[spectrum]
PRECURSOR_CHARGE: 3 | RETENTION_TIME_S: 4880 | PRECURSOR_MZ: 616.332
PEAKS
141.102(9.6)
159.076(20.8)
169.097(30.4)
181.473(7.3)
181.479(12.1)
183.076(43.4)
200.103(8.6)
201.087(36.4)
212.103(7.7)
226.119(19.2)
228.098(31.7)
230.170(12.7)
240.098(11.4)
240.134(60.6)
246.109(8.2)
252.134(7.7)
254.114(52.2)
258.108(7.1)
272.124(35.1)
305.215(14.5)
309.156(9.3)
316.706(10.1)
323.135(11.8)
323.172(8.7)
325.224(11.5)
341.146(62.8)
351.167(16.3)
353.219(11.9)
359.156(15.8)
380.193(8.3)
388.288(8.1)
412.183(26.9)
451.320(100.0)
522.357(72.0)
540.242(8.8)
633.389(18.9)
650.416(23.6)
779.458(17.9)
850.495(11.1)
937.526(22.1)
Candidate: [Acetyl]-ASASAQPAALSAEQAK[TMTpro] [0.99]
Modified residues: acetylation on the N-terminus and a TMTpro tag on K16
Molecular formula: C72[13C]7H132N20[15N]2O28
Theoretical neutral mass: 1845.9757 Da
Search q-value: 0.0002
Peak assignments: {"451.32": "y1", "522.36": "y2", "650.42": "y3", "779.46": "y4", "850.50": "y5", "937.53": "y6", "201.09": "b2", "272.12": "b3", "359.16": "b4", "633.39": "y3-NH3", "183.08": "b2-H2O", "254.11": "b3-H2O", "341.15": "b4-H2O", "412.18": "b5-H2O", "540.24": "b6-H2O", "141.10": "internal PA-CO", "159.08": "internal SA", "169.10": "internal PA", "200.10": "internal AQ", "226.12": "internal QP", "228.10": "internal SAS-H2O", "240.10": "internal EQ-H2O", "240.13": "internal PAA", "246.11": "internal SAS", "258.11": "internal EQ", "353.22": "internal PAAL", "305.22": "intact tag"}

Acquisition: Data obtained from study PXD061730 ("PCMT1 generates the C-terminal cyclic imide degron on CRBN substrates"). The study's record names Homo sapiens and Mus musculus. Conditions of this sample: run type: fraction series; material: hippocampus; tmt channels: wild type and Crbn knockout mice (4 each); fraction: 10. Peptides were produced with trypsin as the protease. Fragmentation by HCD; spectra measured on Orbitrap Eclipse.